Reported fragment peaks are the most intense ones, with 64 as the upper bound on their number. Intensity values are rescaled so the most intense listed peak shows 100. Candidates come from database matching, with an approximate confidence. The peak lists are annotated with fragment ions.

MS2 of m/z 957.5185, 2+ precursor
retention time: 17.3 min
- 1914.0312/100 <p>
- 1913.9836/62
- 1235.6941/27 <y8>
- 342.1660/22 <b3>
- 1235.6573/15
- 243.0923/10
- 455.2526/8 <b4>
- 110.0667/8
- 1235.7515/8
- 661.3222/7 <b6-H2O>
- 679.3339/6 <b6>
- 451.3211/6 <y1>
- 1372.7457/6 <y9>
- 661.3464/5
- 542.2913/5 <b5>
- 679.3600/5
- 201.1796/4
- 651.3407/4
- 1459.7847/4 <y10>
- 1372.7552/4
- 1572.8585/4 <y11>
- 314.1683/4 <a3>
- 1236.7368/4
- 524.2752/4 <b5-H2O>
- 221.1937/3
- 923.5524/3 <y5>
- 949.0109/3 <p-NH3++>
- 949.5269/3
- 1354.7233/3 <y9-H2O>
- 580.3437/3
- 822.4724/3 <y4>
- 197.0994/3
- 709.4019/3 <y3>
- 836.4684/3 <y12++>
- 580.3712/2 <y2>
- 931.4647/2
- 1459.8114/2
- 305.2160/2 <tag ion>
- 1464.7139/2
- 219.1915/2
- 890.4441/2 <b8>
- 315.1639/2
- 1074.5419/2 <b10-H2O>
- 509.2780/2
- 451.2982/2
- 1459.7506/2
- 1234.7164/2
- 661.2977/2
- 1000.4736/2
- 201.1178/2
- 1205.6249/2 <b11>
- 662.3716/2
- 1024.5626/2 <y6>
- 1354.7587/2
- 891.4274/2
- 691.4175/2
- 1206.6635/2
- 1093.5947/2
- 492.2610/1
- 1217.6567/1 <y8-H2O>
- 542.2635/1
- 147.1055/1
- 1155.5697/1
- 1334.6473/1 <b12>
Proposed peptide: [Acetyl]-AEVISHPNTTLEEK[iTRAQ8plex]
Confidence: 99%
Mods: acetylation on the N-terminus and an iTRAQ 8-plex tag on K14
Elemental formula: C76[13C]7H136N21[15N]O29
Theoretical neutral mass: 1913.0049 Da
Precursor error: +9.2 ppm
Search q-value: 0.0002
Neutral mass: 1913.022 Da
Stretches of unproven order: A1-E2, P7-N8

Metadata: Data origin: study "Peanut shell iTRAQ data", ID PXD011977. Sample organism: Arachis hypogaea. Conditions of this sample: run type: fraction series; material: shell; extract: high-pH reversed-phase peptide fraction; itraq channels: mixed treatment conditions. Proteins were proteolysed with trypsin. The measurements were made on TripleTOF 5600.